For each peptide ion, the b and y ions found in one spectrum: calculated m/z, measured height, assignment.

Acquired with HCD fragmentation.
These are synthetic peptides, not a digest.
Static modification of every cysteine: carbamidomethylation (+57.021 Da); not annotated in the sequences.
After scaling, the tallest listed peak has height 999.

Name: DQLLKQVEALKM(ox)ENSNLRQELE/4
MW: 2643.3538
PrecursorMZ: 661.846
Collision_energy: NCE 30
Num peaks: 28
148.060 999 y1
244.093 315 b2
261.145 250 y2
357.177 163 b3
363.711 33 b6++
413.245 22 b7++
470.261 87 b4
477.766 33 b8++
513.285 22 b9++
674.347 109 y5
709.712 43 b18+++
725.707 43 y18+++
726.414 109 b6
752.399 98 b19+++
763.402 43 y19+++
787.431 87 y6
795.413 890 b20+++
801.097 65 y20+++
810.406 54 y13++
825.483 65 b7
828.935 33 b14++
833.107 261 b21+++
845.925 43 y14++
901.474 54 y7
910.446 65 y15++
954.525 54 b8
1025.563 54 b9
1192.616 33 b20++

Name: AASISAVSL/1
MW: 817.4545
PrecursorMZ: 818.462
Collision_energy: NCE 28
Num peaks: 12
143.081 53 b2
219.134 298 y2
230.114 421 b3
318.202 158 y3
343.198 298 b4
389.239 53 y4
430.230 473 b5
476.271 193 y5
501.267 999 b6
589.356 53 y6
600.335 526 b7
687.367 140 b8

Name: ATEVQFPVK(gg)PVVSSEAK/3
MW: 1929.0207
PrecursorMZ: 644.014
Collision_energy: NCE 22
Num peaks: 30
147.113 20 y1
173.092 230 b2
218.150 40 y2
302.135 140 b3
401.203 140 b4
408.727 290 y8++
434.225 20 y4
521.257 110 y5
529.262 110 b5
529.796 360 y9++
557.798 140 b9++
579.330 20 y10++
606.325 30 b10++
620.325 210 y6
627.856 529 y11++
655.859 10 b11++
676.330 220 b6
701.390 300 y12++
719.393 60 y7
765.420 120 y13++
773.383 20 b7
814.954 140 y14++
816.446 999 y8
872.451 90 b8
879.475 260 y15++
929.999 20 y16++
1058.584 30 y9
1114.589 40 b9
1254.705 60 y11
1401.774 10 y12

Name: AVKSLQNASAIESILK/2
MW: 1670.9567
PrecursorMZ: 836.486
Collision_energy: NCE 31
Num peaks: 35
147.113 420 y1
171.113 170 b2
260.197 579 y2
299.208 140 b3
373.281 100 y3
386.240 370 b4
450.251 20 b9++
460.313 360 y4
485.769 30 b10++
499.324 200 b5
542.311 60 b11++
589.356 270 y5
606.833 50 b12++
627.382 130 b6
650.349 80 b13++
702.440 170 y6
741.425 90 b7
751.433 999 y14++
773.477 160 y7
800.967 70 y15++
812.462 100 b8
860.509 390 y8
899.495 70 b9
931.546 330 y9
970.532 190 b10
1045.589 519 y10
1083.616 110 b11
1173.647 430 y11
1212.658 70 b12
1286.731 340 y12
1299.690 100 b13
1373.763 689 y13
1412.774 60 b14
1501.858 90 y14
1525.858 30 b15

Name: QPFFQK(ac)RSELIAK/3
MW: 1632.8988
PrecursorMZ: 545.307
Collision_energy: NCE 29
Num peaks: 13
147.113 230 y1
218.150 240 y2
331.234 50 y3
408.751 130 y7++
444.318 50 y4
493.803 360 y8++
557.833 869 y9++
631.367 999 y10++
660.393 40 y6
704.901 969 y11++
744.404 100 b12++
753.427 60 y12++
818.420 20 b6

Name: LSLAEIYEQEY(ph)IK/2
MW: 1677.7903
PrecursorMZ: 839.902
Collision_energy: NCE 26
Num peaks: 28
147.113 60 y1
201.123 130 b2
260.197 50 y2
314.207 110 b3
385.245 150 b4
503.227 110 y3
514.287 280 b5
583.262 10 y8++
627.371 110 b6
632.269 90 y4
647.784 10 y9++
683.302 40 y10++
739.844 130 y11++
760.328 70 y5
783.360 40 y12++
790.435 50 b7
889.370 220 y6
919.477 30 b8
1047.536 10 b9
1052.434 999 y7
1165.518 519 y8
1176.578 10 b10
1294.560 390 y9
1365.597 310 y10
1419.608 10 b11
1478.681 70 y11
1532.692 10 b12
1565.714 20 y12

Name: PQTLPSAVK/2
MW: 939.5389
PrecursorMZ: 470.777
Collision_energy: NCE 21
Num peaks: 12
147.113 100 y1
226.119 639 b2
246.181 40 y2
327.166 110 b3
422.250 100 y8++
440.250 90 b4
501.303 230 y5
614.387 130 y6
695.372 70 b7
715.435 999 y7
794.441 60 b8
843.493 170 y8